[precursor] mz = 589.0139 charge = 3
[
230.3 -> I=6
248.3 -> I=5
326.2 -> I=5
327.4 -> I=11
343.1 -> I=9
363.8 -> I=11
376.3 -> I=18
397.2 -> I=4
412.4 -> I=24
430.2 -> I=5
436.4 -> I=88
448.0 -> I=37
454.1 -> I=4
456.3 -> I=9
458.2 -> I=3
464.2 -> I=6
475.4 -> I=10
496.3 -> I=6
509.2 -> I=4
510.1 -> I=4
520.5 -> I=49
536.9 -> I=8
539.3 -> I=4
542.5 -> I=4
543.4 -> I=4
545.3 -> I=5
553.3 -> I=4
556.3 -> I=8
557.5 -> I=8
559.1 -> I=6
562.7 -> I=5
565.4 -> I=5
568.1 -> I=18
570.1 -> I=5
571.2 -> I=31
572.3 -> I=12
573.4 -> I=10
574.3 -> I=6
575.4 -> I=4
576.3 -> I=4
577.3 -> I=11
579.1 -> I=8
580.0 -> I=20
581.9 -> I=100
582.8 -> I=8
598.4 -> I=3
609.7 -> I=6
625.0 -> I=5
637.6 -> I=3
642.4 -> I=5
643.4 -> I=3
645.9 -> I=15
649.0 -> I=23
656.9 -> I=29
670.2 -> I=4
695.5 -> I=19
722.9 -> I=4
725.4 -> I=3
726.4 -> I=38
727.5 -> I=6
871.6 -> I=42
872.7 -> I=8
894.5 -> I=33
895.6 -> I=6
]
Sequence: [TMT6plex]-EAPAQPAPEK[Acetyl]VK[TMT6plex]
Certainty: 0.99
Modified residues: a TMT 6/10/11-plex tag on the N-terminus, acetylation on K10 and a TMT 6/10/11-plex tag on K12
Formula: C74[13C]8H135N17[15N]2O23
Theoretical neutral mass: 1764.0187 Da
Bond coverage: 8 of 11
Protein's organism: Homo sapiens
Assignments: y(1) (376.3) | y(2) (475.4) | y(5) (871.6) | y(5)(2+) (436.4) | y(7)(2+) (520.5) | b(2) (430.2) | b(4) (598.4) | b(5) (726.4) | b(5)(2+) (363.8) | b(6)(2+) (412.4) | b(7) (894.5) | b(7)(2+) (448.0) | b(8)(2+) (496.3) | b(10)(2+) (645.9) | b(5) 13C (727.5) | y(5) 13C (872.7) | b(7) 13C (895.6)

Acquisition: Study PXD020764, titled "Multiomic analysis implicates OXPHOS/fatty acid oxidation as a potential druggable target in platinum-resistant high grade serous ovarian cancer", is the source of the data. Species: Homo sapiens. The sample: material: cells; health: high grade serous ovarian cancer; extract: acetyl-lysine peptide enrichment (acetylome); multiplexed conditions: cell line pairs (platinum-sensitive and resistant), carboplatin 8 h, 24 h or vehicle, plus bridge channel. The digesting enzyme was trypsin. The mass spectrometer used was Orbitrap Fusion, with CID as the fragmentation method. Fragment masses are of low resolution, good to about 0.5 m/z.